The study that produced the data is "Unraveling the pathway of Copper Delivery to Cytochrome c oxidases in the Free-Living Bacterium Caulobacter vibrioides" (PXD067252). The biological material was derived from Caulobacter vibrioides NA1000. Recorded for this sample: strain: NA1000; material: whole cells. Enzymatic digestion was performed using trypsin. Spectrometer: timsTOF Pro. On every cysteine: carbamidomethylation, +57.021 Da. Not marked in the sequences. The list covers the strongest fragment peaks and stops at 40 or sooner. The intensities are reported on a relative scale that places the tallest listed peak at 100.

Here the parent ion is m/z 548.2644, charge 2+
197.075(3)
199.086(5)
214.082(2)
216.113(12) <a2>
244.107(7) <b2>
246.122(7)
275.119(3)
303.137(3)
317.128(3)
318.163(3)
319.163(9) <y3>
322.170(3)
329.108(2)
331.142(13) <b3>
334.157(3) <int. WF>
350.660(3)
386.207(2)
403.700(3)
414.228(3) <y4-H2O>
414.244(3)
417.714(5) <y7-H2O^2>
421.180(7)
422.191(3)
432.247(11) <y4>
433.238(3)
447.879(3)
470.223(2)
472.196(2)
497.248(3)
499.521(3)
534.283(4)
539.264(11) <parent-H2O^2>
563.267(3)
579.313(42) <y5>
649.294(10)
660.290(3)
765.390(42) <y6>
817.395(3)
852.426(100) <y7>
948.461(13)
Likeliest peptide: GWSWFLDGK [near certain]
Modified residues: none
Monoisotopic mass: 1094.5185 Da
Precursor error: -3.9 ppm
Explained intensity: 71%
Backbone bonds with an ion: 5 of 8
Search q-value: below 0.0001
Taxon: Caulobacter vibrioides
Measured neutral mass: 1094.514 Da
Residues whose order the peaks leave open: G1-W2, D7-K9